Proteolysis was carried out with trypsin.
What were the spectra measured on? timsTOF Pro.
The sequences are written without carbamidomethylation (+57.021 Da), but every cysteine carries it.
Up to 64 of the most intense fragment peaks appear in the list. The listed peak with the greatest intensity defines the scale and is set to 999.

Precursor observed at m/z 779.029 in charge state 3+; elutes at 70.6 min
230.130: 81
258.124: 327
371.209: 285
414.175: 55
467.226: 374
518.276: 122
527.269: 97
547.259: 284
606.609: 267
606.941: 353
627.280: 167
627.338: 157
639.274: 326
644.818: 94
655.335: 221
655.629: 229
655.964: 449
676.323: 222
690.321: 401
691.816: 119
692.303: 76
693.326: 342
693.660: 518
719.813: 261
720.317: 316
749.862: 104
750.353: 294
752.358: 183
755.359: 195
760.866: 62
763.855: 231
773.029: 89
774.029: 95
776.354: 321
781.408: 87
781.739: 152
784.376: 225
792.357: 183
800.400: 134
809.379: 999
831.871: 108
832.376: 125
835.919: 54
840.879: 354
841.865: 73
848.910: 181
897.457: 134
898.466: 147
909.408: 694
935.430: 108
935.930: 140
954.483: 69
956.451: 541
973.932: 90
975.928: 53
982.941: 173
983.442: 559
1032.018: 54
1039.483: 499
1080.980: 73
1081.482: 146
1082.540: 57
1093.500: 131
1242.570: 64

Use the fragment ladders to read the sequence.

A neutral mass of 2334.065 Da follows from the precursor at m/z 779.029 with charge 3+.

y series, C-terminal end first, starting from the mass of water plus a proton (19.018):
y ion 467.226: +448.208 = a gap, left open
y ion 639.274: +172.048 = a gap that may be D + G (this step gives no order)
y ion 752.358: +113.084 = L/I
y ion 809.379: +57.021 = G
y ion 956.451: +147.072 = F
y ion 1093.500: +137.049 = H
Remainder from the last y ion to MH+: 1241.57 = a gap, left open

b series, N-terminal residue first, counted from a proton (1.007):
b2 258.124: +257.117 = a gap that may be A + W, or E + Q (this step gives no order)
b3 371.209: +113.085 = L/I
b4 518.276: +147.067 = F
b5 655.335: +137.059 = H
b6 784.376: +129.041 = E
b7 897.457: +113.081 = L/I
b8 954.483: +57.026 = G
b9 1082.540: +128.057 = Q
b10 1242.570: +160.030 = C(+57.02)

Partial sequence: [gap 257.117]LFHELGQCHFGL[gap 172.048][gap 448.208]. I and L are not distinguished.

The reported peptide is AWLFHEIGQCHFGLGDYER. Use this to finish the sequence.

257.117 Da is AW, whose residues add up to 257.116.
172.048 Da is GD, whose residues add up to 172.048.
448.208 Da is YER, whose residues add up to 448.207.
Its calculated mass is 2334.064 Da, and the precursor gives 2334.065.

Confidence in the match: 0.99
Identified fragments: 467.226 = y3, 639.274 = y5, 752.358 = y6, 809.379 = y7, 956.451 = y8, 1093.500 = y9, 547.259 = y9++, 627.280 = y10++, 719.813 = y12++, 776.354 = y13++, 840.879 = y14++, 909.408 = y15++, 982.941 = y16++, 655.629 = y16+++, 1039.483 = y17++, 693.326 = y17+++, 258.124 = b2, 371.209 = b3, 518.276 = b4, 655.335 = b5, 784.376 = b6, 897.457 = b7, 954.483 = b8, 1082.540 = b9, 1242.570 = b10, 690.321 = b11++, 763.855 = b12++, 792.357 = b13++, 848.910 = b14++, 1080.980 = b18++, 831.871 = y14-H2O++, 973.932 = y16-H2O++, 230.130 = a2, 627.338 = a5, 773.029 = p-H2O+++, 414.175 = internal FHE, 655.964 = y16+++ 13C, 693.660 = y17+++ 13C, 720.317 = y12++ 13C, 832.376 = y14-H2O++ 13C, 898.466 = b7 13C, 1081.482 = b18++ 13C